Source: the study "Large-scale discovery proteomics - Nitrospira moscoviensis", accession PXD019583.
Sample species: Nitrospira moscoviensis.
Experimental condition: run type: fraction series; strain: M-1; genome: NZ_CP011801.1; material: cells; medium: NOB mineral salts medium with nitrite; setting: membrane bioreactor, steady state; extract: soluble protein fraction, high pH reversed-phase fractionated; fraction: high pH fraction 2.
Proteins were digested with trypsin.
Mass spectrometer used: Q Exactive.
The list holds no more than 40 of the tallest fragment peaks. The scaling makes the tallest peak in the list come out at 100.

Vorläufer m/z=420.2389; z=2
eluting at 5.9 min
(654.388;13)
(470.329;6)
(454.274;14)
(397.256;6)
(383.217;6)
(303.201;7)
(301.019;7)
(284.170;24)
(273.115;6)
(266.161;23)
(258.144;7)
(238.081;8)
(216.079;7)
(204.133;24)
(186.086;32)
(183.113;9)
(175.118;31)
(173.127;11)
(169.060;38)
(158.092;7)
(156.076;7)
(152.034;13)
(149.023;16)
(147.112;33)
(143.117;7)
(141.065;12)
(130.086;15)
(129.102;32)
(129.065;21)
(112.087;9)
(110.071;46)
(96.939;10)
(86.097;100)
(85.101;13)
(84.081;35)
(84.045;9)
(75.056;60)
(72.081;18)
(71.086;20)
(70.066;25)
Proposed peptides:
* GQSLGIHK - 99%
Modifications: none | Error: -3.4 ppm | Explained intensity: 57% | Cleavages seen: 6 of 7 | Observed mass: 838.463 Da | Residues the ladder does not order: G1-Q2
Explained peaks:
- 84.045: imm. Q-NH3
- 84.081: imm. K-NH3
- 86.097: imm. L/I
- 110.071: imm. H
- 129.102: y1-H2O
- 130.086: y1-NH3
- 147.112: y1
- 158.092: a2
- 169.060: b2-NH3
- 186.086: b2
- 258.144: internal-SLG
- 266.161: y2-H2O
- 273.115: b3
- 284.170: y2
- 383.217: y7-NH3 2+
- 397.256: y3
- 454.274: y4
- 654.388: y6